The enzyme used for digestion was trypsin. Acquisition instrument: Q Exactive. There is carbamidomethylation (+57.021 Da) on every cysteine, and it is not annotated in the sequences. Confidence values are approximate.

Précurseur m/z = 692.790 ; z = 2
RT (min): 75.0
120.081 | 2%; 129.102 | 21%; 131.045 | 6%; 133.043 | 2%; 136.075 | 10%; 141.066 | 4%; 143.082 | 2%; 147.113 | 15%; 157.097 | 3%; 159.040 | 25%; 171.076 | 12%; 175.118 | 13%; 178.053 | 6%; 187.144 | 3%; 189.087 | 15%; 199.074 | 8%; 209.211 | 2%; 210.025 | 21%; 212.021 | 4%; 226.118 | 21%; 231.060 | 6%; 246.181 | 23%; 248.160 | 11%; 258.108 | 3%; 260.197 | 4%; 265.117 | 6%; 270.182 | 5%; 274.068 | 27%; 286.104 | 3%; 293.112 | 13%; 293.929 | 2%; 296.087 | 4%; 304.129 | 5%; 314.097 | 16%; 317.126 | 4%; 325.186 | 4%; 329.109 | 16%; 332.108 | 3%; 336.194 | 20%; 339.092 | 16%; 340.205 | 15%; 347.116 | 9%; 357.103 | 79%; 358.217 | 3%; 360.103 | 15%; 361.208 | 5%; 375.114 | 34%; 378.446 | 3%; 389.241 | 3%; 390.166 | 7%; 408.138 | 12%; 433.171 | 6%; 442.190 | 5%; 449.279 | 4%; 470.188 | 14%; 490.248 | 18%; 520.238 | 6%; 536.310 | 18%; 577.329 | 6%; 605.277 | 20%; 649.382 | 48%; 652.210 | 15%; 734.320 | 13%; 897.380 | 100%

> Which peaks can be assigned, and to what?
y1 +K = 147.113; y2 +V = 246.181; y3 +D = 361.208; y4 +E = 490.248; y5 +D = 605.277; y6 +E = 734.320; y7 +Y = 897.380; b1 +(carb)-D = 159.040; b2 +D = 274.068; b3 +T = 375.114; y1-H2O = 129.102; b3-H2O = 357.103; b4-H2O = 470.188; a1 = 131.045; a3 = 347.116; internal YE-CO = 265.117; internal YE = 293.112; internal DED = 360.103; internal YED = 408.138; imm(Y) = 136.075

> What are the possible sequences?
* (carb)-DDTIYEDEDVK 85%
* none of these 15%